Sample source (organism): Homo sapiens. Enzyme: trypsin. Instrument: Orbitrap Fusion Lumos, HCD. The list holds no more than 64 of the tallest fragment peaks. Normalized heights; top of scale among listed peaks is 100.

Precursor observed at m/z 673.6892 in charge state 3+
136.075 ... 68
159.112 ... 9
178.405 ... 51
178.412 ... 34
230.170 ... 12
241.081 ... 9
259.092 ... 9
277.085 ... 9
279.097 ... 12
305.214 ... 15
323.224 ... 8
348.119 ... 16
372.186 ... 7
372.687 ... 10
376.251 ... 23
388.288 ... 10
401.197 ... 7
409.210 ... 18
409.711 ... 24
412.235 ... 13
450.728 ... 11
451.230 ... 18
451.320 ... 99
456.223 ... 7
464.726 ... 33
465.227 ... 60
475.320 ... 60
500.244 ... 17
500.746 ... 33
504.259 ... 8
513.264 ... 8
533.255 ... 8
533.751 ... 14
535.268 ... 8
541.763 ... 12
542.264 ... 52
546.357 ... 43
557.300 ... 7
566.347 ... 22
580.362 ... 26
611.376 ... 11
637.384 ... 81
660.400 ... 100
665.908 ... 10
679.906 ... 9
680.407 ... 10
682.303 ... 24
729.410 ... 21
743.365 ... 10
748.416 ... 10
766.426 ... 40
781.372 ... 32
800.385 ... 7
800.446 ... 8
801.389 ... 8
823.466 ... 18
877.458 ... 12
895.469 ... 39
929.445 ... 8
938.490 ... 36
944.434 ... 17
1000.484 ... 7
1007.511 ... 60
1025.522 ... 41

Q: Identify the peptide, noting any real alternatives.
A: (+304.21)-AVANYDSVEEGEK(+304.21) (99%)

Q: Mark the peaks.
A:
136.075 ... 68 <Y immonium>
159.112 ... 9 <unassigned>
178.405 ... 51 <unassigned>
178.412 ... 34 <unassigned>
230.170 ... 12 <unassigned>
241.081 ... 9 <internal EE-H2O>
259.092 ... 9 <internal EE>
277.085 ... 9 <unassigned>
279.097 ... 12 <internal YD>
305.214 ... 15 <intact tag>
323.224 ... 8 <unassigned>
348.119 ... 16 <unassigned>
372.186 ... 7 <unassigned>
372.687 ... 10 <unassigned>
376.251 ... 23 <b1>
388.288 ... 10 <unassigned>
401.197 ... 7 <unassigned>
409.210 ... 18 <unassigned>
409.711 ... 24 <unassigned>
412.235 ... 13 <unassigned>
450.728 ... 11 <unassigned>
451.230 ... 18 <unassigned>
451.320 ... 99 <y1>
456.223 ... 7 <unassigned>
464.726 ... 33 <unassigned>
465.227 ... 60 <unassigned>
475.320 ... 60 <b2>
500.244 ... 17 <unassigned>
500.746 ... 33 <unassigned>
504.259 ... 8 <unassigned>
513.264 ... 8 <unassigned>
533.255 ... 8 <unassigned>
533.751 ... 14 <unassigned>
535.268 ... 8 <unassigned>
541.763 ... 12 <unassigned>
542.264 ... 52 <unassigned>
546.357 ... 43 <b3>
557.300 ... 7 <unassigned>
566.347 ... 22 <unassigned>
580.362 ... 26 <y2>
611.376 ... 11 <unassigned>
637.384 ... 81 <y3>
660.400 ... 100 <b4>
665.908 ... 10 <unassigned>
679.906 ... 9 <unassigned>
680.407 ... 10 <unassigned>
682.303 ... 24 <unassigned>
729.410 ... 21 <unassigned>
743.365 ... 10 <unassigned>
748.416 ... 10 <y4-H2O>
766.426 ... 40 <y4>
781.372 ... 32 <unassigned>
800.385 ... 7 <unassigned>
800.446 ... 8 <unassigned>
801.389 ... 8 <unassigned>
823.466 ... 18 <b5>
877.458 ... 12 <y5-H2O>
895.469 ... 39 <y5>
929.445 ... 8 <unassigned>
938.490 ... 36 <b6>
944.434 ... 17 <unassigned>
1000.484 ... 7 <unassigned>
1007.511 ... 60 <b7-H2O>
1025.522 ... 41 <b7>

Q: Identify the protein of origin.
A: Peroxisomal multifunctional enzyme type 2 (HSD17B4, P51659), residues 69 to 81.

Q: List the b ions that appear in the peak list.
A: b1, b2, b3, b4, b5, b6 and b7.

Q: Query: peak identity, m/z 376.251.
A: The ion at m/z 376.251 is b1, corresponding to the first residue (A), charge 1+.

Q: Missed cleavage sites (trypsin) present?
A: It has none.